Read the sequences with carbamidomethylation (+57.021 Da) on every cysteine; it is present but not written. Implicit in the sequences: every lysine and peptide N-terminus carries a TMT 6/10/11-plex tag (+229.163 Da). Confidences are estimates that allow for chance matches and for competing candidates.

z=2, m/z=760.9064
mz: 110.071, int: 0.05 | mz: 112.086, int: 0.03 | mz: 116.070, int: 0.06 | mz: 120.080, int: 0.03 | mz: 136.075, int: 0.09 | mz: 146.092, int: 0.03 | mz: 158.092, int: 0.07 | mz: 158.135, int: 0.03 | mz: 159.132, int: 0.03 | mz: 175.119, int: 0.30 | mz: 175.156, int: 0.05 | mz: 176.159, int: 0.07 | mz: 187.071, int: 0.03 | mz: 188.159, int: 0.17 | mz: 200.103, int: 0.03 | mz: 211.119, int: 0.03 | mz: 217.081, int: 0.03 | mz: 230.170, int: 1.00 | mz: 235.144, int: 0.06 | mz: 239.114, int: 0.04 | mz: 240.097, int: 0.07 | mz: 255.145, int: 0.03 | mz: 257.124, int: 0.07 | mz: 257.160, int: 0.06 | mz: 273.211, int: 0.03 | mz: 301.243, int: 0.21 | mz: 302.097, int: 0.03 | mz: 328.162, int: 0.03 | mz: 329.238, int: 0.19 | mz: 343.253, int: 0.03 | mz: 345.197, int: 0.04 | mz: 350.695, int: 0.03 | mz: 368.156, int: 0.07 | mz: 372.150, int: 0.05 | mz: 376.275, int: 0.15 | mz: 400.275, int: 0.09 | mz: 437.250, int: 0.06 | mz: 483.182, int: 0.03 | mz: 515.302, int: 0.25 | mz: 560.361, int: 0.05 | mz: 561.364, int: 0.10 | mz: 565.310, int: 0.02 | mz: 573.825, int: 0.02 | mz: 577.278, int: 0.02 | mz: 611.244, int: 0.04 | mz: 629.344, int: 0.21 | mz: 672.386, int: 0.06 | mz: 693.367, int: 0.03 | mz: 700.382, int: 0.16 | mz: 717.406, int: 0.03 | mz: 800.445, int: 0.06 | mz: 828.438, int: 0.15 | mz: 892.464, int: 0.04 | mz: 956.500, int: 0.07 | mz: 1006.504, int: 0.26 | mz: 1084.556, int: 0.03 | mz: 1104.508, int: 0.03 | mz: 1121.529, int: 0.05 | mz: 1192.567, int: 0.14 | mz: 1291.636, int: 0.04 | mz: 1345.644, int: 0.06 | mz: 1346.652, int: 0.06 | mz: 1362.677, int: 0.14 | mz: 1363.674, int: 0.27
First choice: VADNAQQQYVR
Certainty: 99%
Alternative assignments: none in contention
Modified residues: only the fixed ones | Theoretical neutral mass: 1519.7946 Da | Precursor mass error: +2.4 ppm | Bond coverage: 9 of 10 | Protein: ATP-dependent RNA helicase DDX54 (DDX54, Q8TDD1)
Assignments:
imm R-NH3	112.086
imm Y	136.075
y1-NH3	158.092
y1	175.119
internal AD	187.071
internal AQ	200.103
intact tag	230.170
internal QQ	257.124
y2-NH3	257.160
a1	301.243
internal AQQ	328.162
b1	329.238
internal ADNA	372.150
b2	400.275
y3	437.250
b3	515.302
y4	565.310
b4	629.344
a5	672.386
y5	693.367
b5	700.382
a6	800.445
b6	828.438
y7	892.464
b7	956.500
y8	1006.504
b8	1084.556
y9-NH3	1104.508
y9	1121.529
y10	1192.567

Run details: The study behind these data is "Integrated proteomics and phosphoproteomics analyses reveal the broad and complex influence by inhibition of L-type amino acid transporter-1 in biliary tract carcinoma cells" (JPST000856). The biological material was derived from Homo sapiens. Four biliary tract cancer cell lines were treated with the LAT1-specific inhibitor JPH203 to examine changes in protein expression and phosphorylation signalling. Treated and control samples of each cell line were labelled with tandem mass tags and analysed as whole proteome and as IMAC-enriched phosphoproteome, each labelled set split into several fractions. Experimental condition: strain: KKU-213; material: biliary tract cancer cells; extract: whole proteome. The proteins underwent trypsin digestion. Acquisition was done on Q Exactive.